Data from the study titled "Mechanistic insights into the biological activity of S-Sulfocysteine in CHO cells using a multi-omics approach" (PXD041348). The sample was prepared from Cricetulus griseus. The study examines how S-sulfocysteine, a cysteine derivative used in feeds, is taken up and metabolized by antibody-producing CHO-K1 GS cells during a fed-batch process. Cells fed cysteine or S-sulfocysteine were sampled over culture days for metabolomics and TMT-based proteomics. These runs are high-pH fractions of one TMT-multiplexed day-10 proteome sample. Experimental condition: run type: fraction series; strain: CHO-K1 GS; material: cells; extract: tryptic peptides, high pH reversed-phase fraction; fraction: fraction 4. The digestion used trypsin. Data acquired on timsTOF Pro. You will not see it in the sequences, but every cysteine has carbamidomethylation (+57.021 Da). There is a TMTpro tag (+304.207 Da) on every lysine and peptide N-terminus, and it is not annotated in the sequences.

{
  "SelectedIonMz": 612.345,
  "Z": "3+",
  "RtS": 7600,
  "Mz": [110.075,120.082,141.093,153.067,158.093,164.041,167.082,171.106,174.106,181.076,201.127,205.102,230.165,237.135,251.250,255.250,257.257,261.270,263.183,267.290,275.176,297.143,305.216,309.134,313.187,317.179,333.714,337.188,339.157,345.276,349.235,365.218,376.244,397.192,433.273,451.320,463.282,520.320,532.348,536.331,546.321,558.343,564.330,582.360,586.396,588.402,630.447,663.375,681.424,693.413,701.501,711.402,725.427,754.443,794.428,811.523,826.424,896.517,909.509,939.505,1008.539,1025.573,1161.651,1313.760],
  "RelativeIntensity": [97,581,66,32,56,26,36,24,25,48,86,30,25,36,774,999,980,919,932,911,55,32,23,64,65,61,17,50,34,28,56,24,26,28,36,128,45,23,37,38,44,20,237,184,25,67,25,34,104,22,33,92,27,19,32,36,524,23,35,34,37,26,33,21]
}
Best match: TGTFDLSQVMK
Chance of being right: 99%
Other possibilities: none close
Formula: C69[13C]14H137N15[15N]4O24S; Calculated monoisotopic mass: 1834.0156 Da; Share of listed intensity explained: 23%
Fragment annotation:
120.082  imm(F)
826.424  b5
564.330  b3
582.360  y2
451.320  y1
681.424  y3
711.402  b4
463.282  b2
546.321  b3-H2O
536.331  a3
1008.539  b7-H2O
939.505  b6
305.216  tag ion
896.517  y5